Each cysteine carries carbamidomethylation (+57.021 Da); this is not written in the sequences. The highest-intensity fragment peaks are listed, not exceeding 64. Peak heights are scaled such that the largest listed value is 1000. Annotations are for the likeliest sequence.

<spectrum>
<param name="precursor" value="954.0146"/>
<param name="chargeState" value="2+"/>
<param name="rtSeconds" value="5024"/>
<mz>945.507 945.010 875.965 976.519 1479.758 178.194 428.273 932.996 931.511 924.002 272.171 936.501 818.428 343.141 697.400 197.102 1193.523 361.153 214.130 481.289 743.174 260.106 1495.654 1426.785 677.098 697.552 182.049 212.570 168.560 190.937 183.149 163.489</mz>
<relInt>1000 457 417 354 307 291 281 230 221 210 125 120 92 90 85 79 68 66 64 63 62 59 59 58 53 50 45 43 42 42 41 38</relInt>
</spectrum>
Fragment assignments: {"b2-NH3": 197.102, "b2": 214.130, "y2": 272.171, "y3": 428.273, "b5": 481.289, "b16++": 818.428, "y8": 931.511, "precursor-H2O++": 945.010, "precursor-NH3++": 945.507, "b10": 976.519, "b15": 1479.758}
Candidate sequences: {"GRPGLPSPVDFLAGDRPR": "fairly high, 90%"}
Chemical formula: C84H135N27O24; Error: -1.4 ppm; Bond coverage: 5 of 17; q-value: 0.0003; From protein: Receptor for retinol uptake STRA6 (STRA6, Q9BX79); Residues: 83-100; Species: Homo sapiens; Precursor neutral mass: 1906.015 Da; Residues whose order the peaks leave open: G1-R2, P3-L5, P6-D10, F11-D15, P17-R18

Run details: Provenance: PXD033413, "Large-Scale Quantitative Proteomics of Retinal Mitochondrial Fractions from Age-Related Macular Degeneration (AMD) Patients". Sample: Homo sapiens. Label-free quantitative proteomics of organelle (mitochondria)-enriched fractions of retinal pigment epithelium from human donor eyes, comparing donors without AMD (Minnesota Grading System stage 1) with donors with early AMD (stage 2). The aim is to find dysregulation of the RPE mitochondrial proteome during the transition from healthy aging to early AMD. RPE pellets freeze/thawed, differential centrifugation to organelle-enriched fraction; surfactant cocktail extraction, precipitation, on-pellet tryptic digestion; nano-LC (65 cm C18, 180 min) Orbitrap Fusion Lumos DDA, HCD, 240k MS1 (IonStar label-free). Conditions of this sample: material: retinal pigment epithelium, organelle-enriched fraction; clinical group: no AMD (Minnesota Grading System stage 1). Proteins were cut into peptides with trypsin. Instrument used: Orbitrap Fusion Lumos.